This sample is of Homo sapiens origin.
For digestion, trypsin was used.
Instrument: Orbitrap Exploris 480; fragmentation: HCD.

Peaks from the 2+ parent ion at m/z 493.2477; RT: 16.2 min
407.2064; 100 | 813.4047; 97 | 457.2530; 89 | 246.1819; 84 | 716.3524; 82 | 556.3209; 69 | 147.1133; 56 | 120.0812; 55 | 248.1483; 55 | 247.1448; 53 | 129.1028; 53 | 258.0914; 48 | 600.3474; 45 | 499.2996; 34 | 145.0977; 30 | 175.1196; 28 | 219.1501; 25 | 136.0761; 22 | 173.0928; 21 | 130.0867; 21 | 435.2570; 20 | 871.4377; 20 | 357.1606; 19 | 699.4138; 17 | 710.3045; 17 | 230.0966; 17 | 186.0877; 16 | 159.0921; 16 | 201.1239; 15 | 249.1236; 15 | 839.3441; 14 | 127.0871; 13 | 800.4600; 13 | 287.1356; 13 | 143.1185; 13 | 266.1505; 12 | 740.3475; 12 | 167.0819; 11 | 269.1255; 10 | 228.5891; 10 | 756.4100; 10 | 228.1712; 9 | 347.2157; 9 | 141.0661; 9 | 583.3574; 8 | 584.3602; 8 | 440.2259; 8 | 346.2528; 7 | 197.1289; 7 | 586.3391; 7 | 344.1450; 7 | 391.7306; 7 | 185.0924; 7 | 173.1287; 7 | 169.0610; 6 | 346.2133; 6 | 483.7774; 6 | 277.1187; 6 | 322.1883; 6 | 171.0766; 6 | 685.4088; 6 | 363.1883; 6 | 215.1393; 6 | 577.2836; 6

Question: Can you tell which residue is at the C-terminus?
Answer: That is arginine (R).

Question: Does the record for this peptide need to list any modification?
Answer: Yes, the peptide has carbamidomethylation on C4.

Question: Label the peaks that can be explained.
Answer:
  145.0977 a2
  173.0928 b2
  175.1196 y1
  357.1606 int PC[Carbamidomethyl]V
  407.2064 y7²⁺
  440.2259 y4-NH3
  457.2530 y4
  556.3209 y5
  716.3524 y6
  740.3475 b7
  813.4047 y7

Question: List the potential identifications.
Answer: ATPC[Carbamidomethyl]VPNAR [99%]

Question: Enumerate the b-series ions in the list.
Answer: b2 and b7.

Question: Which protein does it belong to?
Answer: Centrosomal protein of 57 kDa (CEP57, Q86XR8), residues 249 to 257.

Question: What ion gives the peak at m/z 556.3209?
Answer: Identity of m/z 556.3209: y5 - the last 5 residues (VPNAR), charge 1+.

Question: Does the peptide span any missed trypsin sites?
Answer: None present.